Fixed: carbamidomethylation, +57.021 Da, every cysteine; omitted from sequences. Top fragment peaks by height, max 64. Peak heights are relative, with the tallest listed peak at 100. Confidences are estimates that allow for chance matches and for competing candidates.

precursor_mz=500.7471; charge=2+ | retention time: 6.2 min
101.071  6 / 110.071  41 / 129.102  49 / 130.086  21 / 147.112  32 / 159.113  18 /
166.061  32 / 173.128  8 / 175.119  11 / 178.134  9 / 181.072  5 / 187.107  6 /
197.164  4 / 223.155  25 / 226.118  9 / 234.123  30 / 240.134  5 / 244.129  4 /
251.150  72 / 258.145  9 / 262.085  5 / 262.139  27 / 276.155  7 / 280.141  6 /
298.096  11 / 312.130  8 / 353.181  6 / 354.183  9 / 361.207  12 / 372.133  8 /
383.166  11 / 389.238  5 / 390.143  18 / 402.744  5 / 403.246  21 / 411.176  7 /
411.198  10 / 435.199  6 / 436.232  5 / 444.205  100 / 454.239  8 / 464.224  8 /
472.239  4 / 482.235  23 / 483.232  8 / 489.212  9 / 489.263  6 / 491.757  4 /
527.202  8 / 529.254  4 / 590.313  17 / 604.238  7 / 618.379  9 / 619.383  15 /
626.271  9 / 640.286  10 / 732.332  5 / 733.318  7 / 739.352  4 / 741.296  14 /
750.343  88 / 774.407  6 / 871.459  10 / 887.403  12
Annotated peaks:
147.112  y1
262.139  y2
361.207  y3
489.263  y4
590.313  y5
750.343  y6
887.403  y7
444.205  y7 2+
251.150  b2
411.176  b3
640.286  b5
739.352  b6
129.102  y1-H2O
130.086  y1-NH3
244.129  y2-H2O
472.239  y4-NH3
732.332  y6-H2O
733.318  y6-NH3
435.199  y7-H2O 2+
312.130  b5-NH3 2+
223.155  a2
262.085  int(CT)
298.096  int(HC)
372.133  int(CTQ-H2O)
390.143  int(CTQ)
489.212  int(CTQV)
527.202  int(HCTQ)
101.071  imm Q
110.071  imm H
Candidates:
1. LHCTQVDK (99%)
Mods: only the fixed ones; Calculated mass: 999.4808 Da; Intensity explained: 63%; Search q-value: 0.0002

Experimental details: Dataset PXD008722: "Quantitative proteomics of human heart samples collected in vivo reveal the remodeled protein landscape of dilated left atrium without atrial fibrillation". The sample analysed here came from Homo sapiens. Experimental condition: material: right atrium biopsy; clinical group: mitral valve regurgitation; fraction: 11. For digestion, trypsin was used. MS2 spectra: HCD, acquired on Q Exactive.